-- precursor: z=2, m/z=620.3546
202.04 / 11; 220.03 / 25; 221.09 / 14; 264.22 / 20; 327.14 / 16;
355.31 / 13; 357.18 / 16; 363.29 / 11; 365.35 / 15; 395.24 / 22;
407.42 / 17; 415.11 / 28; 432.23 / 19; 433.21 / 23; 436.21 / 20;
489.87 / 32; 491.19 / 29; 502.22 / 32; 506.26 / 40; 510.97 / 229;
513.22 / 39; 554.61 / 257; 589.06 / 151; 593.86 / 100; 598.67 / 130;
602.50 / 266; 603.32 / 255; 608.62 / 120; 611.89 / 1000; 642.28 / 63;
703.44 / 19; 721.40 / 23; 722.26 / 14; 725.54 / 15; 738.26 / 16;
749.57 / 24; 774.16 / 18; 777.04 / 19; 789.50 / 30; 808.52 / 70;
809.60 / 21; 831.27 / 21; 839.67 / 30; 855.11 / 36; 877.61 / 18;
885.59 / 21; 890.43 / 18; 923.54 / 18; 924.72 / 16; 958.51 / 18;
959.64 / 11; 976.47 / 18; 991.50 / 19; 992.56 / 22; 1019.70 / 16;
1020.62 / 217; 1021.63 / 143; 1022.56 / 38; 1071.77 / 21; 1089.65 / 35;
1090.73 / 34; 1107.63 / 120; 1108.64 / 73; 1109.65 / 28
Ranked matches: {"K[Label:2H(4)]SPDSDVAATLK[Label:2H(4)]": "confident"}
Error: -0.9 ppm; Cleavages seen: 5 of 11; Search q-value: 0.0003; Protein: Eukaryotic translation initiation factor 5B (EIF5B, O60841); Location: 766-777; Protein's organism: Homo sapiens; Order not shown by the fragments: P3-D4, D6-T10, L11-K12
Peak identities: b2 at 220.03 | y2 at 264.22 | b4-NH3 at 415.11 | a5 at 491.19 | b5-NH3 at 502.22 | y10 2+ at 510.97 | y11 2+ at 554.61 | y7 at 721.40 | y7 13C at 722.26 | y8 at 808.52 | y8 13C at 809.60 | y10 at 1020.62 | y10 13C at 1021.63 | b11-H2O at 1071.77 | y11 at 1107.63 | y11 13C at 1108.64

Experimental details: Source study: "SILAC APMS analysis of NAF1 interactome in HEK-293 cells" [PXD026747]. Biological source: Homo sapiens. The sample: strain: Flp-In T-REx 293; material: cells; time: 3 h induction. Peptides were produced with trypsin as the protease. Instrument for these spectra: LTQ Orbitrap Elite. The fragment scans are low resolution (about ±0.5 m/z).